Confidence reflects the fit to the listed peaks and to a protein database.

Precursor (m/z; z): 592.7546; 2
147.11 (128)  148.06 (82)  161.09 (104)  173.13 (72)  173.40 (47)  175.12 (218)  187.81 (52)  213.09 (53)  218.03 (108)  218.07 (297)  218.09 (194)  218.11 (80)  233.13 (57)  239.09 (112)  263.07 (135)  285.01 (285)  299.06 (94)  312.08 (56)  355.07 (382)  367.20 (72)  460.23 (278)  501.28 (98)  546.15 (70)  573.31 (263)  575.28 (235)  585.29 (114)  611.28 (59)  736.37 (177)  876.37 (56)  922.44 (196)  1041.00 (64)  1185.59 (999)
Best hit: M[Oxidation]DGEYLGNNR
Assignment confidence: 99%
Molecular formula: C47H73N15O19S
Explained intensity: 24%
Bond coverage: 5 of 9
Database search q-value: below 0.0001
Source protein: Msx2-interacting protein (SPEN, Q96T58)
Residues: 496-505
Observed mass: 1183.495 Da
Stretches of unproven order: M1-D2, G3-E4, G7-N9
Marked peaks: [(175.12, "y1"), (263.07, "b2"), (460.23, "y4"), (573.31, "y5"), (736.37, "y6"), (922.44, "y8")]

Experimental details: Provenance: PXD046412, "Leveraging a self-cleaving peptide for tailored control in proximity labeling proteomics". Organism(s): Homo sapiens. The sample: material: cells; extract: streptavidin pull-down of biotinylated proteins. The peptides result from digestion with trypsin. Analysis was carried out on Q Exactive HF. Processing: isotope clusters collapsed and converted to charge 1; other peaks left as measured.